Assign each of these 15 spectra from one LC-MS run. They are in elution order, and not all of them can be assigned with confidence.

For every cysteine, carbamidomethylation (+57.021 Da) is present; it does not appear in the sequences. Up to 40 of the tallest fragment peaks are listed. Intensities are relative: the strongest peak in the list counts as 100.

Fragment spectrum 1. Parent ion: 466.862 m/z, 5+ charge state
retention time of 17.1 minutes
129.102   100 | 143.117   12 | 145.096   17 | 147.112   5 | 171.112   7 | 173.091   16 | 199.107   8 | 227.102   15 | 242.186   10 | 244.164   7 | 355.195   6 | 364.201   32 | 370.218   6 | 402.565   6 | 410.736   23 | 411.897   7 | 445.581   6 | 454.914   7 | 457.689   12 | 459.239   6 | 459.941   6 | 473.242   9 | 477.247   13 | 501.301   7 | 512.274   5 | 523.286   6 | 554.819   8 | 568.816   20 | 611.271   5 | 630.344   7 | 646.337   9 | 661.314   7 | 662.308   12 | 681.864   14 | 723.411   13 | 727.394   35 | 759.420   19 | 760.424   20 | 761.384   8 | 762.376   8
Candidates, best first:
  LKPATDKDGKPLLPEPEEKPK [strong]
Explained peaks: 129.102 -> y1-18; 147.112 -> y1; 242.186 -> b2; 244.164 -> y2; 355.195 -> y6-18^2; 364.201 -> y6^2; 459.941 -> b13^3; 477.247 -> y8^2; 501.301 -> y4; 630.344 -> y5; 727.394 -> y6

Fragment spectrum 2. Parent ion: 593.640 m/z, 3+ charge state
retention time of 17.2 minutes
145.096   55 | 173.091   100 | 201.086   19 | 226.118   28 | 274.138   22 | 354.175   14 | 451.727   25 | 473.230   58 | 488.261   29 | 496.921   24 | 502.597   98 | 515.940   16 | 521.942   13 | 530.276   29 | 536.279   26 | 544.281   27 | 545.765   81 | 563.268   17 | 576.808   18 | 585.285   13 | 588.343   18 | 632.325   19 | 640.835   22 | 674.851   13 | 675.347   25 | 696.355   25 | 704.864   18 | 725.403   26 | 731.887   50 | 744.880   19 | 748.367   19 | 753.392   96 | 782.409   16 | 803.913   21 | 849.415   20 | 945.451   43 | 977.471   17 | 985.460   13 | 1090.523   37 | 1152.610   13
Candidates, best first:
  TATPQQAQEVHEK[Carbamyl]LR [moderate]
Explained peaks: 145.096 -> a2; 173.091 -> b2; 274.138 -> b3; 354.175 -> int. PQQ; 502.597 -> y12^3; 536.279 -> y13^3; 576.808 -> y9^2; 588.343 -> y4; 632.325 -> y10-17^2; 640.835 -> y10^2; 696.355 -> y11-17^2; 704.864 -> y11^2; 725.403 -> y5; 744.880 -> y12-17^2; 753.392 -> y12^2; 803.913 -> y13^2; 1152.610 -> y9

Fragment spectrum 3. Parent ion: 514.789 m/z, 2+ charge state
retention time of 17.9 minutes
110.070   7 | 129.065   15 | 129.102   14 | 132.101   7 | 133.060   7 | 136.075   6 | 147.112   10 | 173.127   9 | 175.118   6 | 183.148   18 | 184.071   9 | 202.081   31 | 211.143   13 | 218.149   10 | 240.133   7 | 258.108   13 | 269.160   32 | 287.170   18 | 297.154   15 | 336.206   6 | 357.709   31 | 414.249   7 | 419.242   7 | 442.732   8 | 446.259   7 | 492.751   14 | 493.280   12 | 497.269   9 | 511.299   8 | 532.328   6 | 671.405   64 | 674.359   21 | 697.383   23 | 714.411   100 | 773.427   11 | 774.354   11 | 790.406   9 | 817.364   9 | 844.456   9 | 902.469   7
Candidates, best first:
  GGSLPK[Carbamyl]VEAK [strong]
Explained peaks: 129.102 -> y1-18; 147.112 -> y1; 184.071 -> b3-18; 202.081 -> b3; 218.149 -> y2; 297.154 -> b4-18; 357.709 -> y6^2; 414.249 -> y7^2; 446.259 -> y4; 497.269 -> int. PK[Carbamyl]VE; 697.383 -> y6-17; 714.411 -> y6

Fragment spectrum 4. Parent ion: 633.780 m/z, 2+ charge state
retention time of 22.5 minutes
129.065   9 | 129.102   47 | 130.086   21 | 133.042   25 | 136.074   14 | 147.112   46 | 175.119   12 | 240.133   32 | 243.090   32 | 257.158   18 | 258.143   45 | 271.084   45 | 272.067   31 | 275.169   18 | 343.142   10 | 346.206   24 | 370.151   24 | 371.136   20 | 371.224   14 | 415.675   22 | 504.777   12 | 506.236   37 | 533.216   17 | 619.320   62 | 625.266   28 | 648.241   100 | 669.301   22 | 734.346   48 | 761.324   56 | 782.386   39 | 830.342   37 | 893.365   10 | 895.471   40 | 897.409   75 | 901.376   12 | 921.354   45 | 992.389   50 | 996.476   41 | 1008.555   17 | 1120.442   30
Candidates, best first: unidentified

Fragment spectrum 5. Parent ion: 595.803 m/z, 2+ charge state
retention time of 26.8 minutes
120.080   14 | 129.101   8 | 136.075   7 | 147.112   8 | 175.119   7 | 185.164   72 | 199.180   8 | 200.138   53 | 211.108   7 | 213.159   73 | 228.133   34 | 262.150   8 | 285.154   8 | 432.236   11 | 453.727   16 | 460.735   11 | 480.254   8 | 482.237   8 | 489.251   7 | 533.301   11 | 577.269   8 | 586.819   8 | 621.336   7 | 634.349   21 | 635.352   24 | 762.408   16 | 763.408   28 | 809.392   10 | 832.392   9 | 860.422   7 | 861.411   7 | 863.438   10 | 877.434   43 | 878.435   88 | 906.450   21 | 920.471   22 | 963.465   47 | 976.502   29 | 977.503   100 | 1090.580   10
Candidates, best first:
  NLGPGMTK[Carbamyl]MAK [strong]
Explained peaks: 129.101 -> y1-18; 147.112 -> y1; 200.138 -> a2; 211.108 -> b2-17; 228.133 -> b2; 285.154 -> b3; 453.727 -> y8^2; 482.237 -> y9^2; 621.336 -> y5; 809.392 -> y7; 906.450 -> y8; 963.465 -> y9

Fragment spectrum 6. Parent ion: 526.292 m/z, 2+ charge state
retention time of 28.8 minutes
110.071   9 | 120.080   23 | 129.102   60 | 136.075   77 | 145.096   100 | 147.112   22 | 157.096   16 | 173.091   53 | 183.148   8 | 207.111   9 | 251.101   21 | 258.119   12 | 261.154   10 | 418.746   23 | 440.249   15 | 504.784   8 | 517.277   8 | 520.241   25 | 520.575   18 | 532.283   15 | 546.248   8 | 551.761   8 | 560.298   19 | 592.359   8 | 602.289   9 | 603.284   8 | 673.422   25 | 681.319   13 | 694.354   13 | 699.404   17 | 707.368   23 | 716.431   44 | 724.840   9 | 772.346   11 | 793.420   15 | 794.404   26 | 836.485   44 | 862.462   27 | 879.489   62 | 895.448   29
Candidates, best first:
  TAYGK[Carbamyl]DLIK [very weak]
Explained peaks: 129.102 -> y1-18; 136.075 -> Imm-Y; 145.096 -> a2; 147.112 -> y1; 173.091 -> b2; 440.249 -> y7^2; 699.404 -> y6-17; 716.431 -> y6; 862.462 -> y7-17; 879.489 -> y7

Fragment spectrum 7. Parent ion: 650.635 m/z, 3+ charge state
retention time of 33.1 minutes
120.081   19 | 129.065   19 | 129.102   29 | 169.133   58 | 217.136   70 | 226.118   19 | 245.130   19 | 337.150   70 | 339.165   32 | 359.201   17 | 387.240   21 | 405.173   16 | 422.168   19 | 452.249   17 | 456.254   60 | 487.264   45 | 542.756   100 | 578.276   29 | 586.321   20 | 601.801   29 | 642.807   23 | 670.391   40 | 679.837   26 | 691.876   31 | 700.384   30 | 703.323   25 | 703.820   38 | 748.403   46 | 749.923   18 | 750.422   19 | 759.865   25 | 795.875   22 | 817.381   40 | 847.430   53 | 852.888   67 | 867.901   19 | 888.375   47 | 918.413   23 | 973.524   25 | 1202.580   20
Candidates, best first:
  GASTDICAFCHK[Carbamyl]TVSPR [very weak]
Explained peaks: 120.081 -> Imm-F; 129.065 -> b2; 359.201 -> y3; 703.323 -> y11^2; 703.820 -> y11^2 isotope; 759.865 -> y12^2; 817.381 -> y13^2; 867.901 -> y14^2

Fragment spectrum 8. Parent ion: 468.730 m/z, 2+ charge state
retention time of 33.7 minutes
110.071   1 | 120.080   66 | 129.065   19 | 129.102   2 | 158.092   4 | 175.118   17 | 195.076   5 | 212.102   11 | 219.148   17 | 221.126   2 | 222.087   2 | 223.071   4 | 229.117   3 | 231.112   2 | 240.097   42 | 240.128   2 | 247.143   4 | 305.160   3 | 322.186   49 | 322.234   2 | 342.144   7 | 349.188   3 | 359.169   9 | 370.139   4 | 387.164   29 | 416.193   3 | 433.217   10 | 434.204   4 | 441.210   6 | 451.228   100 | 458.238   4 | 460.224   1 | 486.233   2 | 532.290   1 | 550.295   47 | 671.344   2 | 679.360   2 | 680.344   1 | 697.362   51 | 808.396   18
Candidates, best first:
  [Glu->pyro-Glu]-EQFVEFR [moderate]
Explained peaks: 120.080 -> Imm-F; 158.092 -> y1-17; 175.118 -> y1; 212.102 -> a2; 219.148 -> int. FV-28; 222.087 -> b2-18; 223.071 -> b2-17; 229.117 -> int. VE; 240.097 -> b2; 247.143 -> int. FV; 305.160 -> y2-17; 322.186 -> y2; 349.188 -> y5^2; 359.169 -> a3; 370.139 -> b3-17; 387.164 -> b3; 433.217 -> y3-18; 434.204 -> y3-17; 451.228 -> y3; 458.238 -> a4; 486.233 -> b4; 532.290 -> y4-18; 550.295 -> y4; 697.362 -> y5; 808.396 -> y6-17

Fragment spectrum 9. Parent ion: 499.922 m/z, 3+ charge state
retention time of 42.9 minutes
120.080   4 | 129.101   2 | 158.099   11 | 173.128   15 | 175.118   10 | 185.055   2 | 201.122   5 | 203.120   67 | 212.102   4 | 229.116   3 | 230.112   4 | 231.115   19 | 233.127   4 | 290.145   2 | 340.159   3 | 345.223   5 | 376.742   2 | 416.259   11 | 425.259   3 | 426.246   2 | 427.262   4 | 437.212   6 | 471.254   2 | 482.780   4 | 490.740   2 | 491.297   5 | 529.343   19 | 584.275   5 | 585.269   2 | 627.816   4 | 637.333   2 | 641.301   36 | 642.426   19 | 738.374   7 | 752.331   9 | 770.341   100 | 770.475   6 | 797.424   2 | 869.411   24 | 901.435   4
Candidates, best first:
  SIDDLEEK[Carbamyl]VAHAK [very weak]
  ELQQM[Oxidation]HGQLAGLR via the M+1 peak [very weak]
Explained peaks (first sequence): 129.101 -> y1-18; 173.128 -> a2; 201.122 -> b2; 426.246 -> y4

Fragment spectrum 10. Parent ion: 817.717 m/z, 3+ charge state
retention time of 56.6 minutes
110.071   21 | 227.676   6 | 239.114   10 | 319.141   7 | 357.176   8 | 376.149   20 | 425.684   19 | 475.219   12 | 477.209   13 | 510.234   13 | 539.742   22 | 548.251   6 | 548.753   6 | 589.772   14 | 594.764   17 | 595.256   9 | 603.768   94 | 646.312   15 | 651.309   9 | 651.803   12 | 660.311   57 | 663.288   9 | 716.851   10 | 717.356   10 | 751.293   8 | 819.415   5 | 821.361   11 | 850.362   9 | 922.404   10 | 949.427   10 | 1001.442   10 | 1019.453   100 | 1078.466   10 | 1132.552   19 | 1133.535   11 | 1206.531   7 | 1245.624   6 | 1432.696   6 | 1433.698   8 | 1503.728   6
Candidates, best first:
  HTTCNHVVEQLLPTSAWGTHY [very strong]
Explained peaks: 110.071 -> Imm-H; 239.114 -> b2; 319.141 -> y2; 357.176 -> int. VEQ; 376.149 -> b6^2; 425.684 -> b7^2; 475.219 -> b8^2; 477.209 -> y4; 510.234 -> y9^2; 539.742 -> b9^2; 594.764 -> b10-18^2; 595.256 -> b10-17^2; 603.768 -> b10^2; 651.309 -> b11-18^2; 651.803 -> b11-17^2; 660.311 -> b11^2; 663.288 -> y5; 716.851 -> b12^2; 717.356 -> b12^2 isotope; 751.293 -> b6; 821.361 -> y7; 850.362 -> b7; 922.404 -> y8; 949.427 -> b8; 1001.442 -> y9-18; 1019.453 -> y9; 1078.466 -> b9; 1132.552 -> y10; 1206.531 -> b10; 1245.624 -> y11; 1432.696 -> b12; 1433.698 -> b12 isotope

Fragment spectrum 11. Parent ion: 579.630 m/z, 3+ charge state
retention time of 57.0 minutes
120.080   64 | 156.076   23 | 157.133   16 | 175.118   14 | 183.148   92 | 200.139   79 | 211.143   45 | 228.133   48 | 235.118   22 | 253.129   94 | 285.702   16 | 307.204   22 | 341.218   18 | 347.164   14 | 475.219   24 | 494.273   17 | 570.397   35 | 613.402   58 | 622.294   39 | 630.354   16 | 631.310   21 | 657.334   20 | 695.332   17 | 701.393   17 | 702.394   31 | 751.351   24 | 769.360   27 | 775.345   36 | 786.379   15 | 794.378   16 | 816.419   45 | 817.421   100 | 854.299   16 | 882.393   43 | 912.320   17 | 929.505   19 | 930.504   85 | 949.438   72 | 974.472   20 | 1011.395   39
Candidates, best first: no confident match

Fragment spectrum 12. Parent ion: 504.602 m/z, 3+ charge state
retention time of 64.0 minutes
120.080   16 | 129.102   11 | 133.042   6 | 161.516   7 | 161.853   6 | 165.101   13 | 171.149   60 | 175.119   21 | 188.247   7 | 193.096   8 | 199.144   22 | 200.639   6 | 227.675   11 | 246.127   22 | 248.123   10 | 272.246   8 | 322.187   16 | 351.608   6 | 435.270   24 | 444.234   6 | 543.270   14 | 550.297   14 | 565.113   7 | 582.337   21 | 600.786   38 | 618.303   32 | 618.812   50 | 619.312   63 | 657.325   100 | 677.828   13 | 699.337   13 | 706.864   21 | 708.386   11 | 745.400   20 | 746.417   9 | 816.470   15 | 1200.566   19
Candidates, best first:
  VVLDD[Dehydrated]KDYFLFR [weak]
  VVLDDKD[Dehydrated]YFLFR [weak]
Explained peaks (first sequence): 120.080 -> Imm-F; 171.149 -> a2; 175.119 -> y1; 199.144 -> b2; 322.187 -> y2; 435.270 -> y3; 543.270 -> y8^2; 582.337 -> y4; 600.786 -> y9^2; 657.325 -> y10^2; 706.864 -> y11^2; 745.400 -> y5; 1200.566 -> y9

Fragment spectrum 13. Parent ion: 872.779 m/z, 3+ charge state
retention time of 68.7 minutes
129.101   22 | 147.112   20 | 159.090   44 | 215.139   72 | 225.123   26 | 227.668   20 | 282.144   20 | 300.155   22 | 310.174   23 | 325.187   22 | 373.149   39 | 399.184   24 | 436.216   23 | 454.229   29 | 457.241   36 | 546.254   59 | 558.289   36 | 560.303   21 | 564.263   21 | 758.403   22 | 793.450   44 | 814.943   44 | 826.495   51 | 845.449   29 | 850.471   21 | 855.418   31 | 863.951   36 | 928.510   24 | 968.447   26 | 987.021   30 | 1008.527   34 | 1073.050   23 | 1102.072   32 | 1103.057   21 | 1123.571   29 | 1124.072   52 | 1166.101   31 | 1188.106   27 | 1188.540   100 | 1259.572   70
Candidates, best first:
  ELGATECINPQDYKK[Carbamyl]PIQEVLK [very weak]
  ELGATECINPQDYK[Carbamyl]KPIQEVLK [very weak]
Explained peaks (first sequence): 129.101 -> y1-18; 147.112 -> y1; 215.139 -> a2; 225.123 -> b2-18; 282.144 -> b3-18; 300.155 -> b3; 325.187 -> int. INP; 454.229 -> b5-18; 814.943 -> y13^2; 826.495 -> y7; 928.510 -> y15^2; 1008.527 -> y16^2; 1073.050 -> y17^2; 1123.571 -> y18^2; 1124.072 -> y18^2 isotope

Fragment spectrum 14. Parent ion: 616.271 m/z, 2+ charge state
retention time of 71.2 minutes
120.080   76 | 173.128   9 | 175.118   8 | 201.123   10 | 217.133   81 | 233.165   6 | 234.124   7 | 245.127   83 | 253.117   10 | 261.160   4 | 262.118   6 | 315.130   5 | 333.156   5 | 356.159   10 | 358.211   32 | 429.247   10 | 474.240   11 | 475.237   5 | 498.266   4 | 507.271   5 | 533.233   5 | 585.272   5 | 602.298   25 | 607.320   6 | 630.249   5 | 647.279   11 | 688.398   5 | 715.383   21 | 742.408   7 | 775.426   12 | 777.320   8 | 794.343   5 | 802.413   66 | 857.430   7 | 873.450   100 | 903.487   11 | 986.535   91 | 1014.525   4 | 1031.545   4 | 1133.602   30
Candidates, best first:
  QDAFANFANFS [moderate]
Explained peaks: 120.080 -> Imm-F; 253.117 -> y2; 315.130 -> b3; 533.233 -> b5; 585.272 -> y5; 630.249 -> b6-17; 647.279 -> b6; 777.320 -> b7-17; 794.343 -> b7

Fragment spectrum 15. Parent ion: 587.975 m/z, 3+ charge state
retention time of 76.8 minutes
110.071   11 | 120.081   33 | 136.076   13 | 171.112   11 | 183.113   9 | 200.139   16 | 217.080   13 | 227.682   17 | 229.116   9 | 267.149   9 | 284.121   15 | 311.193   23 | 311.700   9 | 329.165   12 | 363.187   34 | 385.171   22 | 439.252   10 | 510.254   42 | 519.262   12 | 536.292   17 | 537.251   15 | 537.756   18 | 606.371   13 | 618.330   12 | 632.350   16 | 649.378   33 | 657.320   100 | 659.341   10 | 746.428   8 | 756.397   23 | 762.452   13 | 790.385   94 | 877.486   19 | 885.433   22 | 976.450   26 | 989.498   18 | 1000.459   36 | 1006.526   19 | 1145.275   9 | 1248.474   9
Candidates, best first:
  NIHK[Carbamyl]LLDEVFFSEK [strong]
Explained peaks: 110.071 -> Imm-H; 120.081 -> Imm-F; 200.139 -> a2; 217.080 -> int. SE; 229.116 -> int. LD; 329.165 -> y5^2; 363.187 -> y3; 439.252 -> b7^2; 510.254 -> y4; 519.262 -> b4-17; 536.292 -> b4; 618.330 -> b10-17^2; 632.350 -> b5-17; 649.378 -> b5; 657.320 -> y5; 756.397 -> y6; 762.452 -> b6; 877.486 -> b7; 885.433 -> y7; 989.498 -> b8-17; 1000.459 -> y8; 1006.526 -> b8

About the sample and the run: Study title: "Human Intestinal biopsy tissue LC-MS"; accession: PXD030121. The sample was obtained from Homo sapiens. Recorded for this sample: material: colon biopsy tissue; clinical group: severe ulcerative colitis; treatment: none (no infliximab history). Digestion of the proteins employed trypsin. The fragmentation method was HCD, and the measurements were made on Orbitrap Exploris 480.